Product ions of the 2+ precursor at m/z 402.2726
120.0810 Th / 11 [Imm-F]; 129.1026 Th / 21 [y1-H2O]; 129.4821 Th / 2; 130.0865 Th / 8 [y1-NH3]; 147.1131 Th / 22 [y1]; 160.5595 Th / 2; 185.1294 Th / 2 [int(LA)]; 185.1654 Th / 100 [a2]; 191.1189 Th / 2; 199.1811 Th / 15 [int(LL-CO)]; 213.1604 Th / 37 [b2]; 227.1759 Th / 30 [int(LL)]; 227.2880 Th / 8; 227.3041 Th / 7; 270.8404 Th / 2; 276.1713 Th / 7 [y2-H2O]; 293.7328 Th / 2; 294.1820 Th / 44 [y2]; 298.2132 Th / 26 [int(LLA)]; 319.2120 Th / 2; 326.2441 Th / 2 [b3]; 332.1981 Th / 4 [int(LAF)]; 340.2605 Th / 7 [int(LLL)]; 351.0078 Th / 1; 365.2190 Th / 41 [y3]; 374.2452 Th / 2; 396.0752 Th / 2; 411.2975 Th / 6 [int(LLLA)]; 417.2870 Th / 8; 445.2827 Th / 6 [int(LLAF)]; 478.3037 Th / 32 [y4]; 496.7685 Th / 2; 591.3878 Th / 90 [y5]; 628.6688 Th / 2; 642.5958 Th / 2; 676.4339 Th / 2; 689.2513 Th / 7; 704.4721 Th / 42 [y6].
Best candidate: VLLLAFK
Assignment confidence: 99%
PTMs: none | Theoretical neutral mass: 802.5317 Da | Share of listed intensity explained: 91% | Observed mass: 802.531 Da | Order not fixed by the main ion series: none

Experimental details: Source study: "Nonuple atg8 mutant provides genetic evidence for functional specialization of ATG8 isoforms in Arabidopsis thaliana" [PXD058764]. Sample species: Arabidopsis thaliana. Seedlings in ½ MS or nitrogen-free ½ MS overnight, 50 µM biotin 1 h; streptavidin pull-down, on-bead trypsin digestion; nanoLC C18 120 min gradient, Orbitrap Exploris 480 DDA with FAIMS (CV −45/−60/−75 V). Conditions of this sample: strain: Col-0; material: seedlings, 7-day-old; extract: streptavidin pull-down of biotinylated proteins, on-bead trypsin digest. The sample was digested using trypsin. Precursors were fragmented using HCD; instrument: Orbitrap Exploris 480.